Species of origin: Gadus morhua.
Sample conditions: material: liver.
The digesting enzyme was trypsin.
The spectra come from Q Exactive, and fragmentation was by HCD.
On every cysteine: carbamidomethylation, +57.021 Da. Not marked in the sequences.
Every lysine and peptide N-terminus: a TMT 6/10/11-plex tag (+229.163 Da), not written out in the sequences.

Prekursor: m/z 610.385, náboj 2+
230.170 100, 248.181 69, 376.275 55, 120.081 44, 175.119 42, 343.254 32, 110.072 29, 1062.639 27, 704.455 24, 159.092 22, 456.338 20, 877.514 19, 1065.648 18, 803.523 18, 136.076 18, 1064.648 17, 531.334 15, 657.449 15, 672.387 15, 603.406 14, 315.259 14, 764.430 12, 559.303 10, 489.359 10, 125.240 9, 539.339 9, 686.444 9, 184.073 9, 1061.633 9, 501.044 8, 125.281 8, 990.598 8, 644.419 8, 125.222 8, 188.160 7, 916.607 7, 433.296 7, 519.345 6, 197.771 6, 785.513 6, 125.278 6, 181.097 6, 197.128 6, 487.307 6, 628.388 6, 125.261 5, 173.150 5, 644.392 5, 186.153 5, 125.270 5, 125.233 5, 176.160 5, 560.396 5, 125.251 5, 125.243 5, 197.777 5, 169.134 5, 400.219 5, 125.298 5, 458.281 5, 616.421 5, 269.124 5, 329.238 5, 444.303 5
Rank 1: LLFTVLER
Confidence: 0.99
Elemental formula: C55[13C]4H99N12[15N]O14 | Theoretical neutral mass: 1218.7539 Da | Explained intensity: 40% | Source protein: Condensin complex subunit 1 (ncapd2, A0A8C5FN11) | Residues: 1058-1065 | Organism: Gadus morhua | Measured neutral mass: 1218.755 Da
Fragment annotation: Imm-F = 120.08; y1 = 175.12; intact tag = 230.17; a1 = 315.26; b1 = 343.25; y3-NH3 = 400.22; b2 = 456.34; b3 = 603.41; b4-H2O = 686.44; b4 = 704.46; y6 = 764.43; b5-H2O = 785.51; b5 = 803.52; y7 = 877.51; b6 = 916.61